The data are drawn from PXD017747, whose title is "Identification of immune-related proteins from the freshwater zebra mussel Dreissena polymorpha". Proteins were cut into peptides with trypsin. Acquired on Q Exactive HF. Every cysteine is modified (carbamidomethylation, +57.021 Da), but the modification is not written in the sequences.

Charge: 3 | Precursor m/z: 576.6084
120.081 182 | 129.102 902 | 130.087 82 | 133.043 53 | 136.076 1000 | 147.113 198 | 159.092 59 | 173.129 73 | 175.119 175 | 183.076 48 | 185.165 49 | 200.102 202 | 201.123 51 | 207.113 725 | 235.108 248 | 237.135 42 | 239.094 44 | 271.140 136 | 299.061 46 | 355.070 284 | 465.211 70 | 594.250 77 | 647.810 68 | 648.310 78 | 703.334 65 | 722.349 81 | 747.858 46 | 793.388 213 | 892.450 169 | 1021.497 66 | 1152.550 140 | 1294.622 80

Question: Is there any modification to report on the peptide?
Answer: Modifications to report: none.

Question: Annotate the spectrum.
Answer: [(129.102, "y1-H2O"), (130.087, "y1-NH3"), (133.043, "imm C(cam)"), (136.076, "imm Y"), (147.113, "y1"), (200.102, "internal-AQ"), (207.113, "a2"), (235.108, "b2"), (271.140, "internal-AQA"), (465.211, "y4"), (594.250, "y5"), (647.810, "y12^2+"), (648.310, "y12^2+ 13C"), (703.334, "y13-NH3^2+"), (722.349, "y6"), (793.388, "y7"), (892.450, "y8"), (1021.497, "y9"), (1152.550, "y10"), (1294.622, "y12")]

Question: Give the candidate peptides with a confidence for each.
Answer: {"AYAQAAMEVAKECGTK": "very high, 99%"}